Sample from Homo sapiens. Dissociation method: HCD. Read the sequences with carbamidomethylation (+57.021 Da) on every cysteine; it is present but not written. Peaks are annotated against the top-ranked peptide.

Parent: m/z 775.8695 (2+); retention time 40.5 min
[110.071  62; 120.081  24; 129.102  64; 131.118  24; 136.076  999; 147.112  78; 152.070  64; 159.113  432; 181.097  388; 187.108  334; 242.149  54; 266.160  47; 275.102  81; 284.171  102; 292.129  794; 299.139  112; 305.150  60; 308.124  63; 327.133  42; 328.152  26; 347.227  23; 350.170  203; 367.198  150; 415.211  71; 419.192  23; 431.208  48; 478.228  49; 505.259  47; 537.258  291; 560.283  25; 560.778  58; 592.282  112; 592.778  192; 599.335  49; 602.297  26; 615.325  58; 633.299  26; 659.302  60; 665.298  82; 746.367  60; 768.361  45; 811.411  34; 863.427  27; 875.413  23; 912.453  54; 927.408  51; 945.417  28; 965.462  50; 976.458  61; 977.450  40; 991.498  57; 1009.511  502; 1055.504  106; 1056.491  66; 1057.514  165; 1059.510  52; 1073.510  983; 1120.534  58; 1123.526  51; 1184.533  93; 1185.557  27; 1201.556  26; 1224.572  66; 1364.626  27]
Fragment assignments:
ion	m/z
y1+	147.112
y2+	284.171
y3+	431.208
y5+	615.325
y6+	746.367
y7+	875.413
y8+	976.458
y9+	1073.510
y9++	537.258
y10+	1201.556
y11+	1364.626
b2+	187.108
b3+	350.170
b4+	478.228
b10+	1120.534
y1-H2O+	129.102
y2-H2O+	266.160
y7-CH4SO+	811.411
y8-CH4SO+	912.453
y9-CH4SO+	1009.511
y9-H2O+	1055.504
y9-NH3+	1056.491
y9-CH4SO++	505.259
y10-NH3+	1184.533
y10-H2O++	592.282
y10-NH3++	592.778
b6-NH3+	659.302
a2+	159.113
internal-YQ	292.129
internal-PTE	328.152
immonium H	110.071
immonium Y	136.076
Candidates:
* SVYQPTEMALM[Oxidation]HK | moderate
* SVYQPTEM[Oxidation]ALMHK | very low
Positional isomers that this scan does not fully resolve.
Protein: G-protein coupled receptor family C group 5 member C (GPRC5C, Q9NQ84); Precursor neutral mass: 1549.724 Da